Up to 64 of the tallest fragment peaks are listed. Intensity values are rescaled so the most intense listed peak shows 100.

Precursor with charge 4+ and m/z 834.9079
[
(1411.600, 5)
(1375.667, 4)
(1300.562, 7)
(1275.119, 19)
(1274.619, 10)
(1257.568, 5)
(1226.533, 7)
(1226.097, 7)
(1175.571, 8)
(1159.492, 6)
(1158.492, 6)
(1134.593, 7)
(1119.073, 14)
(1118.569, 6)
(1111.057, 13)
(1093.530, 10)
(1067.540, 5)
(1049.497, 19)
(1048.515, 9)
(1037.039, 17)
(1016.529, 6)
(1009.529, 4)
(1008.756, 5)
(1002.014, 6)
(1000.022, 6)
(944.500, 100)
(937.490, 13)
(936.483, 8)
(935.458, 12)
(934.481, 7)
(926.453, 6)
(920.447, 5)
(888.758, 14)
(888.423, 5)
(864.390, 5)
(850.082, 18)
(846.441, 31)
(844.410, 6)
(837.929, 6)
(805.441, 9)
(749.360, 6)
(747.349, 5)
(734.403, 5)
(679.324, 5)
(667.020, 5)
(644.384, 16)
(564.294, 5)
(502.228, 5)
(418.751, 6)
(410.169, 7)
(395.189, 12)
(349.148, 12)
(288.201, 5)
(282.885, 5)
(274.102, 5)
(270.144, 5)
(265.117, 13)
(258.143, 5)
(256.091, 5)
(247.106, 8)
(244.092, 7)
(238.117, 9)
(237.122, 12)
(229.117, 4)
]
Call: DASSSILDPTESMETAEEQRVHSPPASLVPR
Probability correct: 0.90
PTMs: none | Elemental formula: C139H226N40O53S | Calculated mass: 3335.5940 Da | Precursor mass error: +2.6 ppm | Bond coverage: 10 of 30 | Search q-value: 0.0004 | Source protein: Mini-chromosome maintenance complex-binding protein (MCMBP, A0A671XU65) | Position in protein: 278-308 | Neutral mass: 3335.602 Da
Peak identities: y8++ = 418.75 | y17++ = 937.49 | y18++ = 1002.01 | y19++ = 1067.54 | y20++ = 1111.06 | y21++ = 1175.57 | y22++ = 1226.10 | y23++ = 1274.62 | y23+++ = 850.08 | y24+++ = 888.42 | b3 = 274.10 | b3-H2O = 256.09 | y24+++ 13C = 888.76 | y23++ 13C = 1275.12

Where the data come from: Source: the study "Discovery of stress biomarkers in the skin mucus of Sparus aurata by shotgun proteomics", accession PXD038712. Source species: Sparus aurata. Digestion was done with trypsin. Instrument: Q Exactive.